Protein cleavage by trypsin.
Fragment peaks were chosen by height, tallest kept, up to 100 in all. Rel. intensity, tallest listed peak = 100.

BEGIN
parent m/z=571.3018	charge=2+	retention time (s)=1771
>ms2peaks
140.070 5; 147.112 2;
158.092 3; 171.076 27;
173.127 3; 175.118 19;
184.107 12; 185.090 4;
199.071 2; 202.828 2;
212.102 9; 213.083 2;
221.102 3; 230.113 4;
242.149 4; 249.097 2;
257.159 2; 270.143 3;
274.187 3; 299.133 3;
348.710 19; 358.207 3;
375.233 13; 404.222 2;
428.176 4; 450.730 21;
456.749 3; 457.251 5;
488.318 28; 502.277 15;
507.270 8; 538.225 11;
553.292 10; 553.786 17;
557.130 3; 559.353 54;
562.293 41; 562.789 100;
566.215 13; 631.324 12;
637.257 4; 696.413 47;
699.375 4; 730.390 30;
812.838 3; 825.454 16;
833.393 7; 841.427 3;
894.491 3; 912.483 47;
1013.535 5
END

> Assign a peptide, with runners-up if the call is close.
QTSEHALTVR
Confidence: very high, 99%

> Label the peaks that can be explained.
158.092 = y1-NH3; 175.118 = y1; 212.102 = b2-H2O; 213.083 = b2-NH3; 230.113 = b2; 257.159 = y2-NH3; 274.187 = y2; 299.133 = b3-H2O; 348.710 = y6++; 358.207 = y3-NH3; 375.233 = y3; 404.222 = y7-H2O++; 428.176 = b4-H2O; 456.749 = y8++; 488.318 = y4; 507.270 = y9++; 559.353 = y5; 562.293 = precursor-H2O++; 562.789 = precursor-NH3++; 566.215 = b5-NH3; 637.257 = b6-NH3; 696.413 = y6; 825.454 = y7; 912.483 = y8; 1013.535 = y9